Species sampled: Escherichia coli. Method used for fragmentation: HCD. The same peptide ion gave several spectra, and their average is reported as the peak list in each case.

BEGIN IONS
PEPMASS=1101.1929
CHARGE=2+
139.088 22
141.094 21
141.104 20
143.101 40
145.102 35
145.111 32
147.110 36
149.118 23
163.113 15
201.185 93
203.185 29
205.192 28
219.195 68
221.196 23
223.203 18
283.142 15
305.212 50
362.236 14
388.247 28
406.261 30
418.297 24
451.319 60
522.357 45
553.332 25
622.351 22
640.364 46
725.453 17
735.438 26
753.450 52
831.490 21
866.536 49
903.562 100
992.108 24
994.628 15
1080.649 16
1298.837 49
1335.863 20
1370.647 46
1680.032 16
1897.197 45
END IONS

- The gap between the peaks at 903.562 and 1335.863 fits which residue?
  The gap amounts to 432.301; the matching residue is lysine (K) with an iTRAQ 8-plex tag at residue mass 432.300.

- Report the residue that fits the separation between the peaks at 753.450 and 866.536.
  The gap amounts to 113.086; the matching residue is leucine or isoleucine (L/I) at residue mass 113.084.

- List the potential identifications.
  1. [+304.2054]-TFSIIK[+304.2054]PNAVAK[+304.2054] - secure

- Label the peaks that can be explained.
  y6	903.562
y1	451.319
b4	753.450
tag ion	305.212
b6	1298.837
b5	866.536
b3	640.364
y2	522.357
b1	406.261
b4-H2O	735.438
b2	553.332
b3-H2O	622.351
y7	1335.863
a4	725.453
b10	1680.032
int(PNA)	283.142